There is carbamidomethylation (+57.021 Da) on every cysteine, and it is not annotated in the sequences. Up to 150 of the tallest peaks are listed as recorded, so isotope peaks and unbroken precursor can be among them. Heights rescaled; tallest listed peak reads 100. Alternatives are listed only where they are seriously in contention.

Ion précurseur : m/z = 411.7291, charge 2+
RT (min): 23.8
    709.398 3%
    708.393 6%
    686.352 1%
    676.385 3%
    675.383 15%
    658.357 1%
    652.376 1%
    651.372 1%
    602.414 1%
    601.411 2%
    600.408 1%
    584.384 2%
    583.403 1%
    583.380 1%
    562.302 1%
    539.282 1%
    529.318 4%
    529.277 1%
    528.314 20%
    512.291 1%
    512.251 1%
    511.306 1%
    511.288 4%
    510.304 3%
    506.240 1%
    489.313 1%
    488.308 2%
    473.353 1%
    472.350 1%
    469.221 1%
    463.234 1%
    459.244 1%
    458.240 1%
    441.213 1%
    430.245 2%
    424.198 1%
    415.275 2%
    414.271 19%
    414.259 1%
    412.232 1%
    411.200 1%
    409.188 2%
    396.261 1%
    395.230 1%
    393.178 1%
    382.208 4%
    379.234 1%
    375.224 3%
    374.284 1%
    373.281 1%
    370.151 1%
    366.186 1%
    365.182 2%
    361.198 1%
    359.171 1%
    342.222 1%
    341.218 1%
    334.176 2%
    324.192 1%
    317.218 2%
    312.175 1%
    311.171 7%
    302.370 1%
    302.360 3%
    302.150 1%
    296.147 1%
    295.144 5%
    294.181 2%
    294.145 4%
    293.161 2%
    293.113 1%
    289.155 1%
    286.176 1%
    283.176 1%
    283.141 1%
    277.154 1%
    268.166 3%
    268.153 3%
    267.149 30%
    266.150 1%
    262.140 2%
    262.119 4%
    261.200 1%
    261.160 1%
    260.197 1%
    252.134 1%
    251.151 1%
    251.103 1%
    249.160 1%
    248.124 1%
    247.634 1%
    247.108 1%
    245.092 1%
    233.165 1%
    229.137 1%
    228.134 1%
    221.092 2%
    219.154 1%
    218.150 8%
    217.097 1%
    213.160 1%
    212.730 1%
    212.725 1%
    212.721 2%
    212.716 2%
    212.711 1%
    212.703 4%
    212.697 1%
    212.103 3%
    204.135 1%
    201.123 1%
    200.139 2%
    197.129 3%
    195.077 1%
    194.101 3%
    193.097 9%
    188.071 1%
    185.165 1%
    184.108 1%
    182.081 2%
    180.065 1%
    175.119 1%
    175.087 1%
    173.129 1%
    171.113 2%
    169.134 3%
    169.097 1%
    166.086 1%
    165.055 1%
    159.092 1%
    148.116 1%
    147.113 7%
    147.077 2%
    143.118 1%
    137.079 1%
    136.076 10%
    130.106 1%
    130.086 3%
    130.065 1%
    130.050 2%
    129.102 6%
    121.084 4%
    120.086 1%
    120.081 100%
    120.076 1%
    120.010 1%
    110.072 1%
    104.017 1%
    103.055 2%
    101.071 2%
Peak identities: y1 +K at 147.11, y2 +A at 218.15, y3 +V at 317.22, y4 +P at 414.27, y5 +N at 528.31, y6 +F at 675.38, b2 +FF at 295.14, b3 +N at 409.19, b4 +P at 506.24, y1-H2O at 129.10, y1-NH3 at 130.09, y2-H2O at 200.14, y2-NH3 at 201.12, y4-H2O at 396.26, y5-NH3 at 511.29, y6-NH3 at 658.36, a2 at 267.15, int(VA-CO) at 143.12, int(PV-CO) at 169.13, int(VA) at 171.11, int(NP-CO) at 184.11, int(PV) at 197.13, int(NP) at 212.10, int(FN) at 262.12, int(PVA) at 268.17, int(NPV) at 311.17, int(FNP) at 359.17, int(NPVA) at 382.21, int(FNPV) at 458.24, immonium F at 120.08, immonium F 13C at 121.08, y1 13C at 148.12, y2 13C at 219.15, a2 13C at 268.15, b2 13C at 296.15, int(NPV) 13C at 312.18, y4 13C at 415.28, int(FNPV) 13C at 459.24, y5-NH3 13C at 512.29, y5 13C at 529.32, y6 13C at 676.39
Peptide call: FFNPVAK 0.99
Formula: C41H59N9O9 | Calculated mass: 821.4436 Da | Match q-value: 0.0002 | Neutral mass: 821.444 Da | Specificity: one end was not made by the enzyme

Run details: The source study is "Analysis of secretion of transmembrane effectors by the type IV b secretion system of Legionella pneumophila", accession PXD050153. Sample: Legionella pneumophila. The sample was digested using trypsin. Spectra were acquired by HCD fragmentation; the instrument was Q Exactive.